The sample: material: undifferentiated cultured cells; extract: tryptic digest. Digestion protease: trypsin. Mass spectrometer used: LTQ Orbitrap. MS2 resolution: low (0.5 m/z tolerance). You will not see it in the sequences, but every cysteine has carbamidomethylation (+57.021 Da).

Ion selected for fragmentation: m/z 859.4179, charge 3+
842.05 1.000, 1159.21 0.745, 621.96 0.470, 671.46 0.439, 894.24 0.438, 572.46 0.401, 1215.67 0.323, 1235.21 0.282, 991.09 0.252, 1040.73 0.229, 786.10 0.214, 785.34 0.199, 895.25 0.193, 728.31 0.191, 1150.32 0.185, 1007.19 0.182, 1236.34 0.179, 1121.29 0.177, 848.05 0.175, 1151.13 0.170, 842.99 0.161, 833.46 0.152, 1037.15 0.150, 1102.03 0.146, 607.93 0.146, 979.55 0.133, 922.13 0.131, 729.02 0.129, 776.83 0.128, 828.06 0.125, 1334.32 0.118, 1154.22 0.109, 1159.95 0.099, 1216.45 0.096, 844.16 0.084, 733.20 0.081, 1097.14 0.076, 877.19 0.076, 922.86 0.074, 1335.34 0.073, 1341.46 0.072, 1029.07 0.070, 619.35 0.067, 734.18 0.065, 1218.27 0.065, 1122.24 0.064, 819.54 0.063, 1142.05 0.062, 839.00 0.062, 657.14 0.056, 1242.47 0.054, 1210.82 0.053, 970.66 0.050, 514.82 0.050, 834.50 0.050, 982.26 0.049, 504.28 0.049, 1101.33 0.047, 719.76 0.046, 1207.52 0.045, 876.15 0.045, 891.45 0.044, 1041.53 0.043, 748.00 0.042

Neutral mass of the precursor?
2575.232 Da [(m/z − 1.00728) × 3].

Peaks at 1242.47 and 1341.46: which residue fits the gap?
A gap of 98.99 fits valine (V), residue mass 99.07.

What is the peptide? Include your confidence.
GVLNIVHGTHDVVNNICDDEDIK
Estimated probability: 0.99
Close rivals: none found

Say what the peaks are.
842.05 is b16²⁺, 1159.21 is b21²⁺, 621.96 is b12²⁺, 671.46 is b13²⁺, 894.24 is y7, 572.46 is b11²⁺, 1215.67 is b22²⁺, 1235.21 is y10, 991.09 is y17²⁺, 1040.73 is y18²⁺, 785.34 is b15²⁺, 895.25 is y7 iso1, 728.31 is b14²⁺, 1007.19 is y8, 1236.34 is y10 iso1, 1121.29 is y9, 1037.15 is b19²⁺, 979.55 is b18²⁺, 922.13 is b17²⁺ or y16²⁺, 1334.32 is y11, 1154.22 is y20²⁺, 733.20 is b7, 1097.14 is y19²⁺, 877.19 is y7-NH3, 1335.34 is y11 iso1, 1341.46 is b13, 1218.27 is y10-NH3, 1122.24 is y9 iso1, 1242.47 is b12, 514.82 is b10²⁺, 1101.33 is b20²⁺, 876.15 is y7-H2O, 891.45 is b9